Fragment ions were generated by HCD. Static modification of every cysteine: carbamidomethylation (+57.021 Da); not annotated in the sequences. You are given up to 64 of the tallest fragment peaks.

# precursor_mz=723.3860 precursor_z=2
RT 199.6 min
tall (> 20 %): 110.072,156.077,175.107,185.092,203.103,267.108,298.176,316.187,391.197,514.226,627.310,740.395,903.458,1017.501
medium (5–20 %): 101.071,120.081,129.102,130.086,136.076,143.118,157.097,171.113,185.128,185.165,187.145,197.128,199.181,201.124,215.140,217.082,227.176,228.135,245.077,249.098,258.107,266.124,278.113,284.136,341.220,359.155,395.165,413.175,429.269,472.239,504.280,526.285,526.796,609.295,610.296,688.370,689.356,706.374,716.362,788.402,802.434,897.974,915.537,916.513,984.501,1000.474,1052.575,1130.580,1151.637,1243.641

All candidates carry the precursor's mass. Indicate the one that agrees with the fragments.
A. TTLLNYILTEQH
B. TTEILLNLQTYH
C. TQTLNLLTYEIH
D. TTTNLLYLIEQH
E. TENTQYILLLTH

A
Compare the matched b and y ions: 13 for A, 2 for B, 1 for C, 4 for D and 1 for E.

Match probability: 0.99
Explained peaks:
101.071,Q immonium
110.072,H immonium
136.076,Y immonium
156.077,y1
175.107,a2
185.092,b2-H2O
187.145,int. TL-CO
197.128,int. TL-H2O
199.181,int. LL-CO
203.103,b2
215.140,int. TL
227.176,int. LL
228.135,int. LN
258.107,int. EQ
266.124,y2-H2O
267.108,y2-NH3
278.113,int. NY
284.136,y2
298.176,b3-H2O
316.187,b3
341.220,int. LLN
359.155,int. TEQ
391.197,int. LNY
395.165,y3-H2O
413.175,y3
429.269,b4
472.239,int. LTEQ
504.280,int. LLNY
514.226,y4
526.285,b5-NH3
609.295,y5-H2O
627.310,y5
688.370,b6-H2O
689.356,b6-NH3
706.374,b6
740.395,y6
802.434,b7-NH3
903.458,y7
1000.474,y8-NH3
1017.501,y8
1130.580,y9